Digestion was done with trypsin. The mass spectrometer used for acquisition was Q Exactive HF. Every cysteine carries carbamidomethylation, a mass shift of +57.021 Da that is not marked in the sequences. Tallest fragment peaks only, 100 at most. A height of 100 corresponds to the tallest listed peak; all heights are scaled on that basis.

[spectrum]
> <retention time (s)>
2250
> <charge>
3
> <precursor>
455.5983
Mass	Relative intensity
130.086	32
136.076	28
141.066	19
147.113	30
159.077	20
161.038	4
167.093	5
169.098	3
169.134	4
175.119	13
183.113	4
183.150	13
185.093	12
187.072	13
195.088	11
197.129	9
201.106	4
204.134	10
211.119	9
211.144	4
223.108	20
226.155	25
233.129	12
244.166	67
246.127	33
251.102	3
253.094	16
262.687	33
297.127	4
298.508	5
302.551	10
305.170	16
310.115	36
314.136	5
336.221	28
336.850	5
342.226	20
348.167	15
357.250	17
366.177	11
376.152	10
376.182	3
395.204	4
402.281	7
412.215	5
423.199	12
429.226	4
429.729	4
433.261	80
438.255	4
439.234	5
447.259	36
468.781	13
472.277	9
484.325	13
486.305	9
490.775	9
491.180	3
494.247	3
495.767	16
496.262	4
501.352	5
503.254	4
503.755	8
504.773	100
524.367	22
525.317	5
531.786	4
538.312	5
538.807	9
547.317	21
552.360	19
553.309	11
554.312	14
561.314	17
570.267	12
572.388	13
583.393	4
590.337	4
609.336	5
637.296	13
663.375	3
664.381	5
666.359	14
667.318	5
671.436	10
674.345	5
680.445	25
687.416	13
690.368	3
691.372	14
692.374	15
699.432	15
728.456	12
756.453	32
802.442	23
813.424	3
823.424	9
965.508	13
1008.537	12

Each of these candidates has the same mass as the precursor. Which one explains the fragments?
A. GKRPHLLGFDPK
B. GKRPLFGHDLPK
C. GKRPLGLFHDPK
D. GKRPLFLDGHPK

GKRPLFGHDLPK, listed as B.

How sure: secure
Ions assigned: 130.09 (y1-NH3); 147.11 (y1); 169.10 (b2-NH3); 226.16 (y2-H2O); 244.17 (y2); 305.17 (y5²⁺); 310.12 (int GHD); 342.23 (b3); 357.25 (y3); 366.18 (int HDL); 423.20 (int GHDL); 438.26 (b8-H2O²⁺); 447.26 (b8²⁺); 472.28 (y4); 495.77 (b9-H2O²⁺); 496.26 (b9-NH3²⁺); 504.77 (b9²⁺); 524.37 (a5); 552.36 (b5); 561.31 (b10²⁺); 590.34 (y10²⁺); 609.34 (y5); 666.36 (y6); 667.32 (int PLFGHD); 671.44 (a6); 699.43 (b6); 728.46 (a7); 756.45 (b7); 813.42 (y7); 1008.54 (b9)